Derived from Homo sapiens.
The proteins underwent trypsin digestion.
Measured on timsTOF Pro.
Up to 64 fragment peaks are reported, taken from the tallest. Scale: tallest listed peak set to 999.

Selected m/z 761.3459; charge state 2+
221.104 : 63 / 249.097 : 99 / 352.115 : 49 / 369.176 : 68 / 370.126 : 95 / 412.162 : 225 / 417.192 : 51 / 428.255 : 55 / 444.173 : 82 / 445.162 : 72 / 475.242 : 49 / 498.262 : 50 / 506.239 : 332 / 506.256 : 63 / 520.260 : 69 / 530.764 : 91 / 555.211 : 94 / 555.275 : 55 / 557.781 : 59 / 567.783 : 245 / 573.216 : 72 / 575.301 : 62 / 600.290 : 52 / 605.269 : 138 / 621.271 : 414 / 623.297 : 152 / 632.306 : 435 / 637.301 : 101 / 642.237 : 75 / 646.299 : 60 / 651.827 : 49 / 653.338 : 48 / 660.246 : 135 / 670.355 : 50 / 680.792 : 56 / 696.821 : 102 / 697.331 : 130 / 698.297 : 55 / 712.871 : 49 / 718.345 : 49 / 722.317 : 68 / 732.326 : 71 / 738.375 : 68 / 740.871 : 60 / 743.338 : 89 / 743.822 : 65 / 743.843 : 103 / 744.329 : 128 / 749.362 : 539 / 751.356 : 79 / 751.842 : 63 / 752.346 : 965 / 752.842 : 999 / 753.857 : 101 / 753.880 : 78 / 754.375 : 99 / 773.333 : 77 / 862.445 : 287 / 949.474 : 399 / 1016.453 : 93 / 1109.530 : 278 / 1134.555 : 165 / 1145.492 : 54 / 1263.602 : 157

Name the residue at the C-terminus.
Arginine (R)

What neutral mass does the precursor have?
Applying (m/z − 1.00728) × 2 yields 1520.677 Da.

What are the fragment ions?
506.239 y4 | 621.271 y5 +D | 749.362 y6 +K | 862.445 y7 +L | 949.474 y8 +S | 475.242 y8²⁺ | 1134.555 y10 +GQ | 567.783 y10²⁺ | 1263.602 y11 +E | 632.306 y11²⁺ | 696.821 y12²⁺ +E | 445.162 b4 | 573.216 b5 +Q | 660.246 b6 +S | 773.333 b7 +L | 1016.453 b9 +KD | 1145.492 b10 +E | 732.326 y6-NH3 | 530.764 y9-NH3²⁺ | 623.297 y11-H2O²⁺ | 370.126 b3-H2O | 555.211 b5-H2O | 642.237 b6-H2O | 752.346 p-H2O²⁺ | 752.842 p-NH3²⁺ | 444.173 internal EEGQ

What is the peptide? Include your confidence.
EEEGQSLKDEMAR, probability 99%

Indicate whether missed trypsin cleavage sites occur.
The number of missed sites is 1: after K8.

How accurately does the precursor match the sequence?
A theoretical m/z of 761.3461 puts the error at -0.3 ppm.

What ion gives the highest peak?
m/z 752.842 is due to p-NH3²⁺, that is, the whole peptide after loss of ammonia.

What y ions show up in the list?
y4, y5, y6, y7, y8, y10, y11 and y12.